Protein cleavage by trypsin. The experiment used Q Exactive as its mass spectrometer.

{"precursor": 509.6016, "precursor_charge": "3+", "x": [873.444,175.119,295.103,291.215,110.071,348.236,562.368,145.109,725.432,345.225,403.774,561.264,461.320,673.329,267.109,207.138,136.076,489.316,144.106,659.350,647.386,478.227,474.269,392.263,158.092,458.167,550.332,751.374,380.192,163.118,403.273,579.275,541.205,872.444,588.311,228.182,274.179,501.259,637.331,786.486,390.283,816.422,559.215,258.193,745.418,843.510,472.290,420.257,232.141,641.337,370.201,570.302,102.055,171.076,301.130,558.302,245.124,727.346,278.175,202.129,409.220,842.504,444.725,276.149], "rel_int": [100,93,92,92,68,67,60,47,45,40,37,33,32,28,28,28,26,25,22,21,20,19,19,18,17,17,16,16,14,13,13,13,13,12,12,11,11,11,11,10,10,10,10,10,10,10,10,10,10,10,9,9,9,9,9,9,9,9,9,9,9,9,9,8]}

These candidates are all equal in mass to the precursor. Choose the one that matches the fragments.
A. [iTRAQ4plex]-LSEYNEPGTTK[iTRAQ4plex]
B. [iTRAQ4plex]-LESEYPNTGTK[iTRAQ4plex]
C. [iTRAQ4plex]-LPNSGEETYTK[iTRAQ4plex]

Candidate A, [iTRAQ4plex]-LSEYNEPGTTK[iTRAQ4plex]. Counting the matched b and y ions gives 9 for A, 5 for B and 3 for C.

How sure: very strong, 99%
Peak labels: 873.444 y7-NH3; 291.215 y1; 145.109 whole tag; 345.225 b2; 136.076 immonium Y; 647.386 y5; 474.269 b3; 392.263 y2; 550.332 y4; 751.374 b5; 637.331 b4; 258.193 b1; 102.055 immonium E